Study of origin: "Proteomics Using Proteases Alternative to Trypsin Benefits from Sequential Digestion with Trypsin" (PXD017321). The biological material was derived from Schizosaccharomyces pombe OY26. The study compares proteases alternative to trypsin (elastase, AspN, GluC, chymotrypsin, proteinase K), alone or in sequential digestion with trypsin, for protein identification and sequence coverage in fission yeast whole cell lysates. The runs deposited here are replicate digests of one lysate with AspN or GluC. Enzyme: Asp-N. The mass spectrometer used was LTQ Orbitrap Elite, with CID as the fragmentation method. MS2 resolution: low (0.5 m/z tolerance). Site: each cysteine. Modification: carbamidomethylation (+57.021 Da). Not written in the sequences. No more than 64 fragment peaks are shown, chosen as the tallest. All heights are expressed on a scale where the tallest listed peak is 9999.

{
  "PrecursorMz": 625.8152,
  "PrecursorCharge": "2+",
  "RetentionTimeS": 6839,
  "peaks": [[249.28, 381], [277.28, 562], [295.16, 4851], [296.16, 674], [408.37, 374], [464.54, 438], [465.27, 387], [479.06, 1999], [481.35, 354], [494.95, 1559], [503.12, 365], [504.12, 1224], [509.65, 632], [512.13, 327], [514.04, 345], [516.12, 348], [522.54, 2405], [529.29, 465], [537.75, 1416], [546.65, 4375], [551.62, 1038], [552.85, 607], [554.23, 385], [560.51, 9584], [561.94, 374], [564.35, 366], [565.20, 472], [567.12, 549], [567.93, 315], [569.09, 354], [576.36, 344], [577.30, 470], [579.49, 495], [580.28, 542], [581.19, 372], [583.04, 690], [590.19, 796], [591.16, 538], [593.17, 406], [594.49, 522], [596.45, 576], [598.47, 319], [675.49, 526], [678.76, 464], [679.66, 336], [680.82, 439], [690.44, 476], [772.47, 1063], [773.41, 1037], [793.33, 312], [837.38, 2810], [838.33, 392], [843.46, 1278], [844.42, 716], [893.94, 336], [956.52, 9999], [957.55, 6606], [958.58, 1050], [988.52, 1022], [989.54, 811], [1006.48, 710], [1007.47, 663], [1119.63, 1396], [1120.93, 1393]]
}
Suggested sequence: DFIGHAMALYL
Estimated confidence: 99%
Could also be: n/a
PTMs: none | Chemical formula: C59H87N13O15S | Calculated monoisotopic mass: 1249.6165 Da | Explained intensity: 54% | Backbone bonds with an ion: 5 of 10 | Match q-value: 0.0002 | From protein: Probable secretory pathway GDP dissociation inhibitor 1 (gdi1, Q10305) | Residues: 182-192 | Observed mass: 1249.616 Da
Identified fragments: 295.16 = y2, 408.37 = y3, 988.52 = y9, 494.95 = y9++, 772.47 = b7, 843.46 = b8, 956.52 = b9, 1119.63 = b10, 560.51 = b10++, 277.28 = y2-H2O, 479.06 = b9++ or y4, 844.42 = b8 13C, 957.55 = b9 13C, 989.54 = y9 13C